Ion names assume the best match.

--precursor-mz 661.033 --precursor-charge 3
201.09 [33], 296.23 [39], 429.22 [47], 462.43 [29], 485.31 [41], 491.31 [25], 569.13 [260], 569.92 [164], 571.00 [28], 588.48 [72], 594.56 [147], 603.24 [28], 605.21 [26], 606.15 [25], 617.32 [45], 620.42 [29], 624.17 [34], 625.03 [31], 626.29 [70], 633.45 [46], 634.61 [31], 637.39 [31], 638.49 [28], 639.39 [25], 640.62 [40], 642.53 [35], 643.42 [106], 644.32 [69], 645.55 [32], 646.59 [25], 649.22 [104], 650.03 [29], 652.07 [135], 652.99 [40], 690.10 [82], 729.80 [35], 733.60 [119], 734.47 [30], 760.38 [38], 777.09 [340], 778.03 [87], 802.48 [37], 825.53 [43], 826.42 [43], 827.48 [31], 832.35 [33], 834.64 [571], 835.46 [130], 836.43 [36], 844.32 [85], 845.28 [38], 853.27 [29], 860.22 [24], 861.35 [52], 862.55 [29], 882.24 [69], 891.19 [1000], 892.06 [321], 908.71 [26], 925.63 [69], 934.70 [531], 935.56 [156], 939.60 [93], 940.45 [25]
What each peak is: 891.19 is y16++; 834.64 is y15++; 934.70 is y17++; 777.09 is y14++; 569.13 is y10++; 594.56 is y16+++; 733.60 is y13++; 844.32 is b8+; 690.10 is y12++; 429.22 is b4+; 633.45 is y11++; 296.23 is b3-H2O+; 845.28 is b8+ isotope; 201.09 is b2+; 603.24 is b6+
Sequence: ISLDSSLQPPKPVITEEK
Probability: 0.99
Could also be: n/a
Monoisotopic mass: 1980.0779 Da
Intensity explained: 55%
Cleavages seen: 8 of 17
From protein: Beta-hexosaminidase bacterial type N-terminal domain-containing protein (A0A8W8HZ24)
Location: 287-304
Protein's organism: Magallana gigas
Measured neutral mass: 1980.077 Da

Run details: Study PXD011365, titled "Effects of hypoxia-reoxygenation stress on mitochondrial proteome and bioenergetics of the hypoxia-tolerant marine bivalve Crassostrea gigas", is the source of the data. The sample was prepared from Magallana gigas. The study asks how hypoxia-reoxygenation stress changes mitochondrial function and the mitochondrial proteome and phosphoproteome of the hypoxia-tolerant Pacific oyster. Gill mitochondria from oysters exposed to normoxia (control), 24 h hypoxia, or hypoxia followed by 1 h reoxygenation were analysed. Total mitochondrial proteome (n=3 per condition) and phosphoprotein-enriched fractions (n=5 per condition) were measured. Digestion enzyme: trypsin. Fragment m/z values are accurate only to about 0.5.